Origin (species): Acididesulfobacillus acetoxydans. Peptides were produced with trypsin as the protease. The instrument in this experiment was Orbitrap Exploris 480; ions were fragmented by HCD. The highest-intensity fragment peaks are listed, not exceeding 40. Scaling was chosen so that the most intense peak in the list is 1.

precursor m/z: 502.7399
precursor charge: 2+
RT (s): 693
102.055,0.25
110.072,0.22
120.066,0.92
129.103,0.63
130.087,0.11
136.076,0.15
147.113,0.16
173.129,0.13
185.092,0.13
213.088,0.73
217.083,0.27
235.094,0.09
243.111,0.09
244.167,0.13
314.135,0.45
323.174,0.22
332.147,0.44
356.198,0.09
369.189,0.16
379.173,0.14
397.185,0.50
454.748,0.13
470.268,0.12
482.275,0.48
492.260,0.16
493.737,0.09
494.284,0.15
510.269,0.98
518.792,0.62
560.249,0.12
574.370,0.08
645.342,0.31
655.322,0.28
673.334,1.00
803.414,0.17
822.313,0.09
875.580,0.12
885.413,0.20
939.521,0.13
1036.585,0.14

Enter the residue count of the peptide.
It contains 9 residues.

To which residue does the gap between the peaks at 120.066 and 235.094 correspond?
The gap amounts to 115.028; the matching residue is aspartate (D) at residue mass 115.027.

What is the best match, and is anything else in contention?
TGTHIYPDT
Reliability: very strong, 99%

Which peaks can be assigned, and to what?
102.055 y1-H2O; 110.072 imm(H); 120.066 y1; 136.076 imm(Y); 185.092 int PD-CO; 213.088 int PD; 217.083 y2-H2O; 235.094 y2; 314.135 y3-H2O; 332.147 y3; 369.189 a4; 379.173 b4-H2O; 397.185 b4; 482.275 a5; 492.260 b5-H2O; 493.737 parent-H2O 2+; 510.269 b5; 645.342 a6; 655.322 b6-H2O; 673.334 b6; 885.413 b8

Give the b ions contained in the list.
b4, b5, b6 and b8.

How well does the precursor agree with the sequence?
Calculated m/z 502.7378 implies an error of +4.1 ppm.